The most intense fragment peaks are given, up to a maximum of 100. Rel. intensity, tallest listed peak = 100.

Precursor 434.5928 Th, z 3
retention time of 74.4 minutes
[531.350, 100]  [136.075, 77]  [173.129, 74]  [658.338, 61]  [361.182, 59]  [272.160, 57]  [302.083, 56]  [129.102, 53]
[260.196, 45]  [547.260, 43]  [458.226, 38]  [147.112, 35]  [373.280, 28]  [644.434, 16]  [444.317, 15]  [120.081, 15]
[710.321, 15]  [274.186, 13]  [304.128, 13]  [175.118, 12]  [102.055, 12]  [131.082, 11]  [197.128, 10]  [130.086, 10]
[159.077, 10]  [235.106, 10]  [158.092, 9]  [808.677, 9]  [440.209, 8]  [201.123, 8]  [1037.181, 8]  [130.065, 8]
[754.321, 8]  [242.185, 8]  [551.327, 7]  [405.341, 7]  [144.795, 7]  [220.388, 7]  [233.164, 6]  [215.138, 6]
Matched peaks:
E immonium 102.06
y1-H2O 129.10
y1-NH3 130.09
int SA-CO 131.08
y1 147.11
int SA 159.08
a2 173.13
b2 201.12
y2-H2O 242.19
y2 260.20
int ISA 272.16
y3 373.28
y4 444.32
int KAEE 458.23
y5 531.35
y10++ 551.33
y6 644.43
b6 658.34
Candidates, best first:
  SIKAEEISALIK, 99%
Mods: none
Formula: C58H104N14O19
Share of listed intensity explained: 59%
Bond coverage: 7 of 11
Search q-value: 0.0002
Precursor neutral mass: 1300.757 Da
Order taken from the database: S1-I2, K3-E6

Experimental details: The sample: organism: Liquorilactobacillus hordei; strain: TMW 1.1822; material: whole culture cells; treatment: none (single culture); time: 10 hour; medium: water kefir medium. The protease used was trypsin. Setup: Q Exactive HF, HCD.